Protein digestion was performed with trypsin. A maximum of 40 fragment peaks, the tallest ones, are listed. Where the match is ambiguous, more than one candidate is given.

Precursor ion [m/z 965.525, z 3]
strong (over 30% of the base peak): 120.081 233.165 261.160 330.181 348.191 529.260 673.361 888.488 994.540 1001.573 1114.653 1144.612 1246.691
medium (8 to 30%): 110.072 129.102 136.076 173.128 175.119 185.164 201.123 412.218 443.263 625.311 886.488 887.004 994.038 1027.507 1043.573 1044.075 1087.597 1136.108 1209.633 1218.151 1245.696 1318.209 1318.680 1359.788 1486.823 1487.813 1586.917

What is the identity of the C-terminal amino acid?
Arginine (R)

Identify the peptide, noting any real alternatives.
- FISLFNSVSQWVQLMILSKPTATQR [99%]

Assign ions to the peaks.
{"imm F": 120.081, "y(6)": 673.361, "a(2)": 233.165, "b(3)-H2O": 330.181, "y(8)": 888.488, "y(17)(2+)+i": 994.540, "b(2)": 261.160, "b(3)": 348.191, "y(11)+i": 1246.691, "y(9)": 1001.573, "y(10)": 1114.653, "int IS-CO": 173.128, "y(17)(2+)": 994.038, "int IS": 201.123, "y(11)": 1245.696, "y(18)(2+)+i": 1044.075, "b(4)-H2O": 443.263, "y(15)(2+)": 886.488, "y(1)": 175.119, "y(18)(2+)": 1043.573}

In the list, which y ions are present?
y1, y6, y8, y9, y10, y11, y15, y17 and y18.

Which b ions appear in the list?
b2 and b3.

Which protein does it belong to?
RAS guanyl-releasing protein 2 (Rasgrp2, Q9QUG9), residues 196 to 220.